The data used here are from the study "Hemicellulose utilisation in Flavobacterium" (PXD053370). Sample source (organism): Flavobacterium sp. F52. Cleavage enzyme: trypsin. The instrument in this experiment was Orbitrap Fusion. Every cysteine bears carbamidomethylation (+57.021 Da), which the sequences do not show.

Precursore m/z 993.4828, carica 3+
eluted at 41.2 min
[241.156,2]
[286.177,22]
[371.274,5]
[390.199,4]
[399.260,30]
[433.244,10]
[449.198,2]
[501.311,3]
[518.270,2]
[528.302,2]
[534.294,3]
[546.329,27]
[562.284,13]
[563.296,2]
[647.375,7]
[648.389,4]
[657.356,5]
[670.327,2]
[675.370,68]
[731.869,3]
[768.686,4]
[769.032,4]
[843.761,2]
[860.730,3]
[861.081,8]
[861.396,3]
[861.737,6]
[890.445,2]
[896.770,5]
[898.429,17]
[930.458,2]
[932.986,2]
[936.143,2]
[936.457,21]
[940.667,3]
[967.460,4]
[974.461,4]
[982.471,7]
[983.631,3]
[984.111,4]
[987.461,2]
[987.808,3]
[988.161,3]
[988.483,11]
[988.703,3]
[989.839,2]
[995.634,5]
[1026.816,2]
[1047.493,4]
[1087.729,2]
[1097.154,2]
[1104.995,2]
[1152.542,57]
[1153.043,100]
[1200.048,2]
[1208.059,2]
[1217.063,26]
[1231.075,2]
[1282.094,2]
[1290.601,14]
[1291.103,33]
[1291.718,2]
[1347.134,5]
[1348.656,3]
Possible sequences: {"TAIIFEPNEPSEEALHITYNELYER": "90%"}
Modified residues: none
Theoretical neutral mass: 2977.4345 Da
Error: -2.7 ppm
Bonds covered: 5 of 24
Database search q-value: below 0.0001
Observed mass: 2977.427 Da
Assignments: 286.177 is b3 | 390.199 is internal IFE | 399.260 is b4 | 546.329 is b5 | 647.375 is a6 | 657.356 is b6-H2O | 675.370 is b6 | 898.429 is y22+++ | 982.471 is y16++ | 987.808 is precursor-NH3+++ | 988.483 is b18-NH3++ | 1152.542 is y19++ | 1153.043 is y19++ isotope | 1208.059 is y20-H2O++ | 1217.063 is y20++ | 1282.094 is y21-NH3++ | 1290.601 is y21++ | 1291.103 is y21++ isotope | 1347.134 is y22++